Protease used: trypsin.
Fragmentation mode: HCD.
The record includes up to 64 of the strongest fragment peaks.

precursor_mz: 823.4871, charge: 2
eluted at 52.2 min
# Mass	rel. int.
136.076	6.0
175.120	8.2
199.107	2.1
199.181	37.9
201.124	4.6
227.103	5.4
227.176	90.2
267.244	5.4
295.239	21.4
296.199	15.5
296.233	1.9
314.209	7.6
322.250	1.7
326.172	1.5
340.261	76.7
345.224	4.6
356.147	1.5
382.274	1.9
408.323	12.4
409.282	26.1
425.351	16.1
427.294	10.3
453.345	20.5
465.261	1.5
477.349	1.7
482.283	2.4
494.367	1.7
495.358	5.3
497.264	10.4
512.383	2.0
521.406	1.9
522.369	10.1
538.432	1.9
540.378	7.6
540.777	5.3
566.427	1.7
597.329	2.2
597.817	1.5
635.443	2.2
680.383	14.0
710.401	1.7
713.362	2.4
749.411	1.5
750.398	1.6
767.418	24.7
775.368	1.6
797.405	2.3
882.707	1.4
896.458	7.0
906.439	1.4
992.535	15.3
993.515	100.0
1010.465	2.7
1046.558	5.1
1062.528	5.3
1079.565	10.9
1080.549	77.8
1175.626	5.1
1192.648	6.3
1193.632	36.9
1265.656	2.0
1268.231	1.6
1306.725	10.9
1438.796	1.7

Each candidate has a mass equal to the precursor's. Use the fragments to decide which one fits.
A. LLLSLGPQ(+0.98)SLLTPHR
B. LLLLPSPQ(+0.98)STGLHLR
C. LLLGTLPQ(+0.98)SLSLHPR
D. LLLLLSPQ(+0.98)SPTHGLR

D (LLLLLSPQ(+0.98)SPTHGLR). How many b and y ions match? 7 for A, 8 for B, 5 for C and 18 for D.

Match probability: 0.99
Fragment annotation: y9 at 993.515 | b2 at 227.176 | y10 at 1080.549 | b3 at 340.261 | a2 at 199.181 | y11 at 1193.632 | y7 at 767.418 | b4 at 453.345 | a4 at 425.351 | int. LLS-H2O at 296.199 | y6 at 680.383 | y12 at 1306.725 | y9++ at 497.264 | int. LLLS at 427.294 | y1 at 175.120 | int. LLS at 314.209 | y8 at 896.458 | int. PQ(+0.98) at 227.103 | y10-H2O at 1062.528 | y10++ at 540.777 | y11-H2O at 1175.626 | int. LS at 201.124 | y3 at 345.224 | y4 at 482.283 | b6-H2O at 635.443 | y11++ at 597.329 | int. PT at 199.107 | a5 at 538.432 | y13++ at 710.401 | b3-H2O at 322.250 | b5 at 566.427 | y7-NH3 at 750.398 | y4-NH3 at 465.261 | y7-H2O at 749.411